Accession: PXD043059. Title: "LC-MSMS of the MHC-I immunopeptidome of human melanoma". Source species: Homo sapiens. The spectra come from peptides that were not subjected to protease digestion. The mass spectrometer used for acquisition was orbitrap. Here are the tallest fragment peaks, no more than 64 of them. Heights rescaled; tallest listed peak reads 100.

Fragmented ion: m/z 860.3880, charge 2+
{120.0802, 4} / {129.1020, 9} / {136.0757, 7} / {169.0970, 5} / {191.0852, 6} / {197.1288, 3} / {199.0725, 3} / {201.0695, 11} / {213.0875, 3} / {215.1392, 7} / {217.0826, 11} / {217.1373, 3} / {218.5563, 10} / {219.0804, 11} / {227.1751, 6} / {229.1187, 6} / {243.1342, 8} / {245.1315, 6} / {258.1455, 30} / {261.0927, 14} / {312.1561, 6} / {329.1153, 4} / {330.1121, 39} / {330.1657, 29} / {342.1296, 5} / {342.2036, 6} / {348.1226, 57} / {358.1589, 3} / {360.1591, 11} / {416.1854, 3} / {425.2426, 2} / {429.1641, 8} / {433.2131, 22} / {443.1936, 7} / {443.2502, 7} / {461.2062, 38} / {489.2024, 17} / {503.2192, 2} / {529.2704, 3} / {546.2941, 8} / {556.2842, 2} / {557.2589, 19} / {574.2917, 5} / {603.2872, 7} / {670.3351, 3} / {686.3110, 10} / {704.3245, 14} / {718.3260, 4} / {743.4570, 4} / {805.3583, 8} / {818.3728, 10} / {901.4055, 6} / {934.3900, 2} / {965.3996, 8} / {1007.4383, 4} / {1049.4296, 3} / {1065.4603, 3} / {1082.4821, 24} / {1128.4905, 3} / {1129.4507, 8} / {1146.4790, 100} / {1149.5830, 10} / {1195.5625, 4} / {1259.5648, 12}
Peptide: MSEILPDESKFNM(+15.99)Y (confidence 99%)
Chemical formula: C75H114N16O26S2; Intensity explained: 72%; Bonds covered: 9 of 13; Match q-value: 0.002; Protein's organism: Homo sapiens; Stretches of unproven order: M1-S2, K10-N12, M13-Y14
Fragment ions: y2 329.1153; y5 718.3260; y6 805.3583; y7 934.3900; y8 1049.4296; y9 1146.4790; y10 1259.5648; b2 219.0804; b3 348.1226; b4 461.2062; b5 574.2917; y9-CH4SO 1082.4821; y9-NH3 1129.4507; y10-CH4SO 1195.5625; b2-H2O 201.0695; b3-H2O 330.1121; b4-H2O 443.1936; b5-H2O 556.2842; b10-NH3²⁺ 557.2589; a2 191.0852; a4 433.2131; a5 546.2941; int SE-H2O 199.0725; int PD 213.0875; int EI-CO 215.1392; int SE 217.0826; int IL 227.1751; int EI 243.1342; int SEI-H2O 312.1561; int SEI 330.1657; int PDE 342.1296; int PDES 429.1641; int SEIL 443.2502; int PDESKF 704.3245; imm F 120.0802; imm Y 136.0757